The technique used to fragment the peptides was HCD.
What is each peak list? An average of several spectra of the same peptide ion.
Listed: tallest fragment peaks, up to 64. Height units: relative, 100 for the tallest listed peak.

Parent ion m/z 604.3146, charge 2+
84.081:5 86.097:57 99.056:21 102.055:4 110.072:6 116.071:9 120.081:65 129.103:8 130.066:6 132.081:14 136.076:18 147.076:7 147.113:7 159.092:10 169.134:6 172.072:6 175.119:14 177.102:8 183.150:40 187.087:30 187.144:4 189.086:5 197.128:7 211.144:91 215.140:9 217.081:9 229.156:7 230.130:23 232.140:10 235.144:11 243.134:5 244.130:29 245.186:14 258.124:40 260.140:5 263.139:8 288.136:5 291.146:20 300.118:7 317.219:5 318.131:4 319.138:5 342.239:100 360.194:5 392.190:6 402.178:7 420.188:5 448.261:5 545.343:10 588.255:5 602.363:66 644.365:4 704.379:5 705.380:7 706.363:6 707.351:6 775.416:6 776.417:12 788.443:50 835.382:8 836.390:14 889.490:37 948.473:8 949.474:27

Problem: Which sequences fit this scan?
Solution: GGGFTWGSALVR, very strong

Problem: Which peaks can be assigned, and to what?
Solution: 602.36: y6, 120.08: imm. F, 86.10: imm. L/I, 788.44: y7, 889.49: y8, 291.15: a4, 175.12: y1, 159.09: imm. W, 545.34: y5, 402.18: b5-H2O, 172.07: b3, 392.19: a5, 319.14: b4, 420.19: b5, 588.26: b6-H2O